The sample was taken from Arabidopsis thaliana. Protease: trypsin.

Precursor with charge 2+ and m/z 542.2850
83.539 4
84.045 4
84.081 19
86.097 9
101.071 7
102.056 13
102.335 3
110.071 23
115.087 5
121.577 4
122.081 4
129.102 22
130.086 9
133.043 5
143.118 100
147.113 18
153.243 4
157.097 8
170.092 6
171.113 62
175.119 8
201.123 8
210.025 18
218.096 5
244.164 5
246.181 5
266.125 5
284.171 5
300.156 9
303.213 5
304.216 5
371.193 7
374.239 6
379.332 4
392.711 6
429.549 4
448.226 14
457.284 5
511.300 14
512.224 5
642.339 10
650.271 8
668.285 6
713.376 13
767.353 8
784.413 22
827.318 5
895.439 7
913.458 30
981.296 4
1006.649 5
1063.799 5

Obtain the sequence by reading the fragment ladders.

A neutral mass of 1082.555 Da follows from the precursor at m/z 542.2850 with charge 2+.

y series, read from the C-terminus, beginning at water plus a proton (19.018):
y1 147.113: +128.095 = K
y2 246.181: +99.068 = V
y3 374.239: +128.058 = Q
y4 511.300: +137.061 = H
y5 642.339: +131.039 = M
y6 713.376: +71.037 = A
y7 784.413: +71.037 = A
y8 913.458: +129.045 = E
MH+ minus the last y ion: 170.10 = a mass that would fit A + V, or G + L/I

b ladder (N-terminus first), start = proton (1.007):
b2 171.113: +170.106 = a mass that would fit A + V, or G + L/I
b3 300.156: +129.043 = E
b4 371.193: +71.037 = A

What the steps support is <gap 170.106>EAAMHQVK; they leave the rest open.

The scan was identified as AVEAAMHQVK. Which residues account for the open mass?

- AV: calculated 170.106, observed 170.106
Total: 1082.554 Da calculated, 1082.555 Da from the precursor.

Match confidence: very strong, 99%
Fragment assignments:
147.113,y1
246.181,y2
374.239,y3
511.300,y4
642.339,y5
713.376,y6
784.413,y7
392.711,y7++
913.458,y8
171.113,b2
300.156,b3
371.193,b4
129.102,y1-H2O
130.086,y1-NH3
895.439,y8-H2O
448.226,y8-H2O++
143.118,a2
266.125,internal HQ
84.045,immonium E-H2O
84.081,immonium K-NH3
101.071,immonium Q
102.056,immonium E
110.071,immonium H